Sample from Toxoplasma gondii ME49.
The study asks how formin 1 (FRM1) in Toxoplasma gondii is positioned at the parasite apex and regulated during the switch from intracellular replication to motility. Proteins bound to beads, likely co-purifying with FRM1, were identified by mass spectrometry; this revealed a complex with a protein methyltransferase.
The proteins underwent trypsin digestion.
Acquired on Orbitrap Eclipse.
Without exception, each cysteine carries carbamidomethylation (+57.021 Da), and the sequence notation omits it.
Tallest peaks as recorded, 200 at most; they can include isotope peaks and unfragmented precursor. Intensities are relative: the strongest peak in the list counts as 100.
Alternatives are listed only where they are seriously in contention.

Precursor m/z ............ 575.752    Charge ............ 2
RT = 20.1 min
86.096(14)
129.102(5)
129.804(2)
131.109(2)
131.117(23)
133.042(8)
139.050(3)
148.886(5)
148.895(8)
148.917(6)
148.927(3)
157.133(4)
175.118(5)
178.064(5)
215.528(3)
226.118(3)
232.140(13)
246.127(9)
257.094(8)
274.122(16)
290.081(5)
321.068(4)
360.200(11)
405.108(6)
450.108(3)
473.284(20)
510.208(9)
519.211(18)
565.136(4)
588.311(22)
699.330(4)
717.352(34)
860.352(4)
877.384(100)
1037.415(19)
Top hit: LCCEDIQGR, probability 99%
PTMs: only the fixed ones
Formula: C44H75N15O17S2
Matched intensity: 80%
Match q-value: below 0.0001
Protein: Small ribosomal subunit protein eS1 (RPS3A, A0A125YZM9)
Taxon: Toxoplasma gondii
Measured neutral mass: 1149.489 Da
Marked peaks: 86.096 L/I immonium, 133.042 C(cam) immonium, 175.118 y1, 232.140 y2, 246.127 a2, 274.122 b2, 290.081 internal CE, 321.068 internal CC, 360.200 y3, 405.108 internal CED, 450.108 internal CCE, 473.284 y4, 510.208 y8-H2O++, 519.211 y8++, 565.136 internal CCED, 588.311 y5, 717.352 y6, 860.352 y7-NH3, 877.384 y7, 1037.415 y8